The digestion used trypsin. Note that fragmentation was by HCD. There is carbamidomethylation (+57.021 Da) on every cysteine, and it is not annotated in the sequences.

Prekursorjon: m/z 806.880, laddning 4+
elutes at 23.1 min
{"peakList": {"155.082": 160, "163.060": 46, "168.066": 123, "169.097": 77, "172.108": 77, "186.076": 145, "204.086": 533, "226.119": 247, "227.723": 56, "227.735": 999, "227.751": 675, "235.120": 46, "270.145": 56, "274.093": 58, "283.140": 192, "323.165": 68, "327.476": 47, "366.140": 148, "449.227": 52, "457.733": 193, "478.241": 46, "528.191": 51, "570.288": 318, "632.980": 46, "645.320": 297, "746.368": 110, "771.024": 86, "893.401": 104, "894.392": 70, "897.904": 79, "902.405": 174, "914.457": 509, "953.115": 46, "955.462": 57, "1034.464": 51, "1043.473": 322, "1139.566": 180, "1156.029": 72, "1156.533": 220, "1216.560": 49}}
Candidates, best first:
#1 GGGGGEQQQAGSGAPHTPQTPGQPGAPATPGTAGDK, probability 60%
Peak labels: {"internal-GAP": 226.119, "internal-PAT": 270.145, "internal-PGQ": 283.140, "y7(2+)": 323.165, "y10(2+)": 457.733, "y13(2+)": 570.288, "y7": 645.320, "y8": 746.368, "b20-H2O(2+)": 893.401, "b20(2+)": 902.405, "y10": 914.457, "b23-H2O(2+)": 1034.464, "b23(2+)": 1043.473, "y13": 1139.566, "b26(2+)": 1156.029}